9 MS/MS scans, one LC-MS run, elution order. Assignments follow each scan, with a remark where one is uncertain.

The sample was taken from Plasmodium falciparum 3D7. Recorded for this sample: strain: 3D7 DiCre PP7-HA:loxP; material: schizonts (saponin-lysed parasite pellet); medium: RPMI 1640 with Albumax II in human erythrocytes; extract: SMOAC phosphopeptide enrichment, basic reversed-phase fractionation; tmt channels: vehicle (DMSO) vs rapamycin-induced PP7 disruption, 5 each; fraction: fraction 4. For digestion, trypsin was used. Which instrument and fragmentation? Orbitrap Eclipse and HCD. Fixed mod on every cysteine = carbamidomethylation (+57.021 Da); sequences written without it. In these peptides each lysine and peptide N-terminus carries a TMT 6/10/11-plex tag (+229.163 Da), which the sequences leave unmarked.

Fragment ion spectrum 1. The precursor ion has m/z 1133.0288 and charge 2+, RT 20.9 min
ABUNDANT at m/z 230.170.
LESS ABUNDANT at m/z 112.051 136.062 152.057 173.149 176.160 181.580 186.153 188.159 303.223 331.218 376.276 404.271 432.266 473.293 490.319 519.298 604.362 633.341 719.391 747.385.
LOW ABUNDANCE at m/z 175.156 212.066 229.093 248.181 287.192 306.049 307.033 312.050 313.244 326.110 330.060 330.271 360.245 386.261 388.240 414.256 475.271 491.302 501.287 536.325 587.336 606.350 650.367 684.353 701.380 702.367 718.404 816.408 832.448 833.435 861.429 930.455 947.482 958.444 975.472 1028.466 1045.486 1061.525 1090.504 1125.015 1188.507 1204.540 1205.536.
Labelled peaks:
m/z 376.276: y1 +K
m/z 490.319: y2 +N
m/z 604.362: y3 +N
m/z 719.391: y4 +N[Deamidated]
m/z 833.435: y5 +N
m/z 947.482: y6 +N
m/z 1061.525: y7 +N
m/z 331.218: b1 +T
m/z 432.266: b2 +T
m/z 519.298: b3 +S
m/z 633.341: b4 +N
m/z 747.385: b5 +N
m/z 861.429: b6 +N
m/z 975.472: b7 +N
m/z 1204.540: b9 +ND
m/z 473.293: y2-NH3
m/z 587.336: y3-NH3
m/z 701.380: y4-H2O
m/z 702.367: y4-NH3
m/z 816.408: y5-NH3
m/z 930.455: y6-NH3
m/z 414.256: b2-H2O
m/z 501.287: b3-H2O
m/z 958.444: b7-NH3
m/z 303.223: a1
m/z 404.271: a2
m/z 491.302: a3
m/z 229.093: internal-NN
m/z 230.170: cleaved tag
Proposed sequence: TTSNNNNNDNNNN[Deamidated]NNK
Posterior probability: 0.70
Other candidates: TTSNNNNNDNNN[Deamidated]NNNK, 0.20
The fragments leave the site open.
Source protein: Helicase SKI2W, putative (PF3D7_0909900, Q8I353) | Location: 987-1002 | Protein's organism: Plasmodium falciparum

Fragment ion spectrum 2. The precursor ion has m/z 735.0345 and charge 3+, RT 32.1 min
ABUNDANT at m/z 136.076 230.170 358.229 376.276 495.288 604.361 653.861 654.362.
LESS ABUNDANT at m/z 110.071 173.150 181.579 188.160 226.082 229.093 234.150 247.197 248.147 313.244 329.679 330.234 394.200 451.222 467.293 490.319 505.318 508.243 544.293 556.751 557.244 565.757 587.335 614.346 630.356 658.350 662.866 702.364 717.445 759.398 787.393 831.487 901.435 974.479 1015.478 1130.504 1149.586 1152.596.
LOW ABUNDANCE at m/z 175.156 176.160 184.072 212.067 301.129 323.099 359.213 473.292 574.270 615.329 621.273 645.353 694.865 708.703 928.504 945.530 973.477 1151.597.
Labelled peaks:
m/z 376.276: y1 +K
m/z 490.319: y2 +N
m/z 604.361: y3 +N
m/z 717.445: y4 +I
m/z 831.487: y5 +N
m/z 945.530: y6 +N
m/z 358.229: b1 +Q
m/z 495.288: b2 +H
m/z 248.147: b2 2+
m/z 658.350: b3 +Y
m/z 329.679: b3 2+
m/z 787.393: b4 +E
m/z 394.200: b4 2+
m/z 901.435: b5 +N
m/z 451.222: b5 2+
m/z 1015.478: b6 +N
m/z 508.243: b6 2+
m/z 1130.504: b7 +D
m/z 565.757: b7 2+
m/z 473.292: y2-NH3
m/z 587.335: y3-NH3
m/z 928.504: y6-NH3
m/z 556.751: b7-H2O 2+
m/z 557.244: b7-NH3 2+
m/z 621.273: b8-NH3 2+
m/z 330.234: a1
m/z 467.293: a2
m/z 630.356: a3
m/z 759.398: a4
m/z 229.093: internal-NN
m/z 301.129: internal-HY
m/z 110.071: imm(H)
m/z 136.076: imm(Y)
m/z 230.170: cleaved tag
Proposed sequence: QHYENNDQNNINNK
Posterior probability: 0.99
Formula: C86[13C]8H145N27[15N]2O32 | Calculated monoisotopic mass: 2202.0820 Da | Precursor error: -0.1 ppm | Source protein: Uncharacterized protein (PF3D7_0822900, Q8IB63) | Location: 90-103 | Protein's organism: Plasmodium falciparum | Peptide ends: one end was not made by the enzyme

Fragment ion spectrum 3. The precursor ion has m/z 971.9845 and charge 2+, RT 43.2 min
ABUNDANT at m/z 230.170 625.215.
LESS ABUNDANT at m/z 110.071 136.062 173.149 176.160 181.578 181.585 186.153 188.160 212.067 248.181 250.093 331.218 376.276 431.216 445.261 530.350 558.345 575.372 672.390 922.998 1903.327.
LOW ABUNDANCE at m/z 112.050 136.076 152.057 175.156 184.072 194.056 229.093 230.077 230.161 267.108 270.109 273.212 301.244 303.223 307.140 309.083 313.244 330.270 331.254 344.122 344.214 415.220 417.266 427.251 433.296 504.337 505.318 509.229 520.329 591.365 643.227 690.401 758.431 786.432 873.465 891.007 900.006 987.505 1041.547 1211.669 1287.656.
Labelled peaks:
m/z 376.276: y1 +K
m/z 504.337: y2 +Q
m/z 575.372: y3 +A
m/z 690.401: y4 +N[Deamidated]
m/z 331.218: b1 +T
m/z 445.261: b2 +N
m/z 558.345: b3 +I
m/z 672.390: b4 +N
m/z 786.432: b5 +N
m/z 873.465: b6 +S
m/z 987.505: b7 +N
m/z 1287.656: y10-H3PO4
m/z 427.251: b2-H2O
m/z 303.223: a1
m/z 417.266: a2
m/z 530.350: a3
m/z 758.431: a5
m/z 922.998: p-H3PO4 2+
m/z 230.170: cleaved tag
Proposed sequence: TNINNSNVS[Phospho]N[Deamidated]AQK
Posterior probability: 0.85
Formula: C71[13C]8H134N21[15N]2O31P | Calculated monoisotopic mass: 1941.9563 Da | Precursor error: -0.9 ppm | Source protein: Uncharacterized protein (PF3D7_1115800, Q8IIK7) | Location: 180-192 | Protein's organism: Plasmodium falciparum

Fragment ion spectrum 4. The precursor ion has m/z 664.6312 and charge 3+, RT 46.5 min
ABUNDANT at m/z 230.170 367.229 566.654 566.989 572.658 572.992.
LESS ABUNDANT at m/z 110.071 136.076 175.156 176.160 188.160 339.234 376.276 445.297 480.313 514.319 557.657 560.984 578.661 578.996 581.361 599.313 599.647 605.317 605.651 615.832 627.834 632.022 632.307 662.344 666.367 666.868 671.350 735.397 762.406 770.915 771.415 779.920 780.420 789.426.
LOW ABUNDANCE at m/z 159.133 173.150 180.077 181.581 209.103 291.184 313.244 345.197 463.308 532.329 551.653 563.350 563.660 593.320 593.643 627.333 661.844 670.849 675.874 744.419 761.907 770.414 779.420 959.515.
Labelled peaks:
m/z 376.276: y1 +K
m/z 463.308: y2 +S
m/z 367.229: b1 +H
m/z 480.313: b2 +L
m/z 581.361: b3 +T
m/z 291.184: b3 2+
m/z 744.419: b4 +Y
m/z 445.297: y2-H2O
m/z 532.329: y3-H3PO4
m/z 563.350: b3-H2O
m/z 339.234: a1
m/z 110.071: imm(H)
m/z 136.076: imm(Y)
m/z 230.170: cleaved tag
Proposed sequence: HLTYT[Phospho]NS[Phospho]RS[Phospho]SK
Posterior probability: 0.40
Other candidates: HLTY[Phospho]T[Phospho]NSRS[Phospho]SK, 0.15; HLTY[Phospho]TNS[Phospho]RS[Phospho]SK, 0.15; HLTYT[Phospho]NS[Phospho]RSS[Phospho]K, 0.10
The fragments leave the site open.

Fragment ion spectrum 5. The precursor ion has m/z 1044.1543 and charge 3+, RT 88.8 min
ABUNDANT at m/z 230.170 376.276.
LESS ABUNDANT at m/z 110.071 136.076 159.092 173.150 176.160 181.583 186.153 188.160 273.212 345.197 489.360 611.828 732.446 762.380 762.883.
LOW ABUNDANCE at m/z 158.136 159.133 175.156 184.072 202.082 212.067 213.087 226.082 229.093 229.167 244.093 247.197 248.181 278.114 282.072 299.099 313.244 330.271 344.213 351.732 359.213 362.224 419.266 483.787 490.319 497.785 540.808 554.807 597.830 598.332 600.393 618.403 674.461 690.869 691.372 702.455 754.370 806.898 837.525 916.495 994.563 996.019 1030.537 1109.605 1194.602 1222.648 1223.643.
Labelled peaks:
m/z 376.276: y1 +K
m/z 489.360: y2 +I
m/z 618.403: y3 +E
m/z 732.446: y4 +N
m/z 345.197: b1 +D
m/z 702.455: b2 +K
m/z 351.732: b2 2+
m/z 994.563: b4 +YE
m/z 497.785: b4 2+
m/z 554.807: b5 2+ +N
m/z 1222.648: b6 +N
m/z 611.828: b6 2+
m/z 762.380: b8 2+ +WD
m/z 600.393: y3-H2O
m/z 916.495: y6-H3PO4
m/z 1030.537: y7-H3PO4
m/z 674.461: a2
m/z 837.525: a3
m/z 136.076: imm(Y)
m/z 159.092: imm(W)
m/z 230.170: cleaved tag
m/z 762.883: b8 2+ isotope
m/z 1223.643: b6 isotope
Proposed sequence: DKYENNWDSNNYNS[Phospho]DNEIK via the M+1 peak
Posterior probability: 0.95
Formula: C123[13C]12H201N31[15N]3O49P | Calculated monoisotopic mass: 3128.4333 Da | Source protein: Rhoptry neck protein 2 (PF3D7_1452000, Q8IKV6) | Location: 804-822 | Protein's organism: Plasmodium falciparum

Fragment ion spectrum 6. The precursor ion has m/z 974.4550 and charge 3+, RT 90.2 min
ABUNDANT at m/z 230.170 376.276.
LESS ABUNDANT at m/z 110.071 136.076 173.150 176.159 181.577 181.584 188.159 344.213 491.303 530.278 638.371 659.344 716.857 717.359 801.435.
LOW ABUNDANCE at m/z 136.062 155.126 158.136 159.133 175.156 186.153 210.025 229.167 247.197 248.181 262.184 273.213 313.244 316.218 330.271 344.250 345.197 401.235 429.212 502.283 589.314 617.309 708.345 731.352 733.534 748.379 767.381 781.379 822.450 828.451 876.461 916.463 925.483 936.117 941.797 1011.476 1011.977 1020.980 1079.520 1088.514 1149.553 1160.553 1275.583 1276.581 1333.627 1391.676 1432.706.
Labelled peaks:
m/z 376.276: y1 +K
m/z 491.303: y2 +D
m/z 638.371: y3 +F
m/z 801.435: y4 +Y
m/z 916.463: y5 +D
m/z 1079.520: y6 +Y
m/z 344.213: b1 +N
m/z 401.235: b2 +G
m/z 530.278: b3 +E
m/z 617.309: b4 +S
m/z 731.352: b5 +N
m/z 659.344: b8 2+ +KND
m/z 1432.706: b9 +D
m/z 716.857: b9 2+
m/z 781.379: b10 2+ +E
m/z 708.345: b9-NH3 2+
m/z 1011.476: b14-H3PO4 2+
m/z 316.218: a1
m/z 502.283: a3
m/z 589.314: a4
m/z 136.076: imm(Y)
m/z 230.170: cleaved tag
m/z 717.359: b9 2+ isotope
m/z 1011.977: b14-H3PO4 2+ isotope
Proposed sequence: NGESNKNDDEIS[Phospho]YDYFDK via the M+1 peak
Posterior probability: 0.98
Formula: C115[13C]12H190N26[15N]3O47P | Calculated monoisotopic mass: 2919.3420 Da | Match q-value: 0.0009 | Source protein: Uncharacterized protein (PF3D7_1122400, Q8IIE2) | Location: 162-179 | Protein's organism: Plasmodium falciparum

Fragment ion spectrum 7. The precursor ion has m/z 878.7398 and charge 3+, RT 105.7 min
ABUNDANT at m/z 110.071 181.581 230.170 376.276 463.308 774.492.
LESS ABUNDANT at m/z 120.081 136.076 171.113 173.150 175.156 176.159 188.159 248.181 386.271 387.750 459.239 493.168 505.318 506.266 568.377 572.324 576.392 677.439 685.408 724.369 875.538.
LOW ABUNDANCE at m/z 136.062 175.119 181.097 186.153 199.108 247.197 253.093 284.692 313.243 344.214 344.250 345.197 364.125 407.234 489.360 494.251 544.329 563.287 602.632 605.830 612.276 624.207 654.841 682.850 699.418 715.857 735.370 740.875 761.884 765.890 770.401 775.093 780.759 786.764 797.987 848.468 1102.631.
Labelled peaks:
m/z 376.276: y1 +K
m/z 463.308: y2 +S
m/z 576.392: y3 +L
m/z 677.439: y4 +T
m/z 774.492: y5 +P
m/z 387.750: y5 2+
m/z 875.538: y6 +T
m/z 386.271: b1 +R
m/z 1102.631: y9-H3PO4
m/z 568.377: b3-H3PO4
m/z 284.692: b3-H3PO4 2+
m/z 699.418: b4-H3PO4
m/z 407.234: b5-H3PO4 2+
m/z 612.276: b8-H3PO4 2+
m/z 230.170: cleaved tag
Proposed sequence: RIS[Phospho]MNES[Phospho]NLS[Phospho]GTTPTLSK
Posterior probability: 0.55
Other candidates: RIS[Phospho]MNES[Phospho]NLSGT[Phospho]TPTLSK, 0.35; RIS[Phospho]MNES[Phospho]NLSGTT[Phospho]PTLSK, 0.10
The fragments leave the site open.
Source protein: TOG domain-containing protein (PF3D7_1322200, A0A5K1K9E8) | Location: 1579-1596 | Protein's organism: Plasmodium falciparum

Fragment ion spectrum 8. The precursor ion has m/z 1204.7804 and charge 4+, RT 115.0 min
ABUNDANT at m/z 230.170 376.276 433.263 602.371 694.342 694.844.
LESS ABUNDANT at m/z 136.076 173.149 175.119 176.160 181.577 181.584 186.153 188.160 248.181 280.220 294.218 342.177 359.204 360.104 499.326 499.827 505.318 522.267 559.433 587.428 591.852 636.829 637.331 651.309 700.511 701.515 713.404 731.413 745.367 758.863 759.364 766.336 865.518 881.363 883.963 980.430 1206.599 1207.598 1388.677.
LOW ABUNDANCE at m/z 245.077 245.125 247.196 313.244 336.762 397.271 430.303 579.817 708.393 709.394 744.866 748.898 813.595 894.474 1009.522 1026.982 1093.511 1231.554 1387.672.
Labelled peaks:
m/z 175.119: y1 +R
m/z 359.204: y3 +PS
m/z 522.267: y4 +Y
m/z 651.309: y5 +E
m/z 766.336: y6 +D
m/z 881.363: y7 +D
m/z 980.430: y8 +V
m/z 1093.511: y9 +I
m/z 1206.599: y10 +I
m/z 587.428: b1 +K
m/z 294.218: b1 2+
m/z 865.518: b3 +YD
m/z 433.263: b3 2+
m/z 636.829: b6 2+ +YED
m/z 1387.672: b7 +D
m/z 694.342: b7 2+
m/z 758.863: b8 2+ +E
m/z 245.125: y2-NH3
m/z 342.177: y3-NH3
m/z 559.433: a1
m/z 360.104: internal-EDD
m/z 136.076: imm(Y)
m/z 230.170: cleaved tag
m/z 637.331: b6 2+ isotope
m/z 694.844: b7 2+ isotope
m/z 759.364: b8 2+ isotope
m/z 1207.598: y10 isotope
m/z 1388.677: b7 isotope
Proposed sequence: KYDYEDDEIESDY[Phospho]DDEEDQDSKDIIVDDEYPSR via the M+1 peak
Posterior probability: 0.40
Other candidates: KYDYEDDEIESDYDDEEDQDS[Phospho]KDIIVDDEYPSR via the M+1 peak, 0.25; KYDYEDDEIES[Phospho]DYDDEEDQDSKDIIVDDEYPSR via the M+1 peak, 0.20
The fragments leave the site open.
Source protein: Transcription elongation factor SPT6, putative (PF3D7_1406200, Q8IM32) | Location: 513-545 | Protein's organism: Plasmodium falciparum

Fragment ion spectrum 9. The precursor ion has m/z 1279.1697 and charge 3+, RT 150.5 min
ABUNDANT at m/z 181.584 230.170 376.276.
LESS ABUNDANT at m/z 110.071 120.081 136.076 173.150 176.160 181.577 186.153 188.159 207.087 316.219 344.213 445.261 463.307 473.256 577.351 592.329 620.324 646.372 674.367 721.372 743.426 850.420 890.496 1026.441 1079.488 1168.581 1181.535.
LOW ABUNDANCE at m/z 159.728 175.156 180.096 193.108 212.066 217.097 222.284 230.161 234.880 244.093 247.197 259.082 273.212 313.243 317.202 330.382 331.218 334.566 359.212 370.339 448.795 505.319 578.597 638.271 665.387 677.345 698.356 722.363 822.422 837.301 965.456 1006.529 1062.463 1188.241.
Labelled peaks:
m/z 376.276: y1 +K
m/z 463.307: y2 +S
m/z 577.351: y3 +N
m/z 344.213: b1 +N
m/z 473.256: b2 +E
m/z 620.324: b3 +F
m/z 721.372: b4 +T
m/z 850.420: b5 +E
m/z 1079.488: b7 +ND
m/z 646.372: y4-H3PO4
m/z 743.426: y5-H3PO4
m/z 890.496: y6-H3PO4
m/z 1168.581: y8-H3PO4
m/z 1062.463: b7-NH3
m/z 316.219: a1
m/z 445.261: a2
m/z 592.329: a3
m/z 822.422: a5
m/z 110.071: imm(H)
m/z 120.081: imm(F)
m/z 136.076: imm(Y)
m/z 230.170: cleaved tag
Proposed sequence: NEFTENDT[Phospho]TYSFNDS[Phospho]HMFYDFPS[Phospho]NSK
Posterior probability: 0.15
Other candidates: NEFTENDT[Phospho]TYS[Phospho]FNDSHMFYDFPS[Phospho]NSK, 0.10; NEFTENDTT[Phospho]YSFNDS[Phospho]HMFYDFPS[Phospho]NSK, 0.10; NEFTENDT[Phospho]T[Phospho]YSFNDSHMFYDFPS[Phospho]NSK, 0.10
The fragments leave the site open.